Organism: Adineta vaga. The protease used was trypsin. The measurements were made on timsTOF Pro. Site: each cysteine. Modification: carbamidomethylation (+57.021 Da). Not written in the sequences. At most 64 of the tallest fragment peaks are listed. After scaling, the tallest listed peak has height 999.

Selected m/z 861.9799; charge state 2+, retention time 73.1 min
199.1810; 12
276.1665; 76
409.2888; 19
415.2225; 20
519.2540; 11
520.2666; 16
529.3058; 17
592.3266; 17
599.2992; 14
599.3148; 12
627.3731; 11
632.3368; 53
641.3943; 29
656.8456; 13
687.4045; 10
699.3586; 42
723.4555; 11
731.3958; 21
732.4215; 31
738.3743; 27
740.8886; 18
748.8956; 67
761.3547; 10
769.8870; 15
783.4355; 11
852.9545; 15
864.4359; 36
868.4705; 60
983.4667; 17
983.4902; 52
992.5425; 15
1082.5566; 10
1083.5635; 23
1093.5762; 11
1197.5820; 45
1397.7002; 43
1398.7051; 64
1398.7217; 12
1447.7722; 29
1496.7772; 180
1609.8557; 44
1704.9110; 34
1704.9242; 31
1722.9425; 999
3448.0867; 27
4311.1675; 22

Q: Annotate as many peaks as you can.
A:
a2+ 199.18
y2+ 276.17
int(VSLD) 415.22
y4+ 519.25
y10++ 599.30
y5+ 632.34
b6+ 641.39
y12++ 699.36
y6+ 731.40
y13++ 748.90
prec-H2O++ 852.95
y7+ 868.47
y8+ 983.49
b9+ 992.54
y9+ 1082.56
y10+ 1197.58
y12+ 1397.70
y12+ iso1 1398.71
b13+ 1447.77
y13+ 1496.78
y14+ 1609.86
prec+ 1722.94

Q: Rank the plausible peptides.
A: {"LIVSLDVDHVLQDTR": "high, 99%"}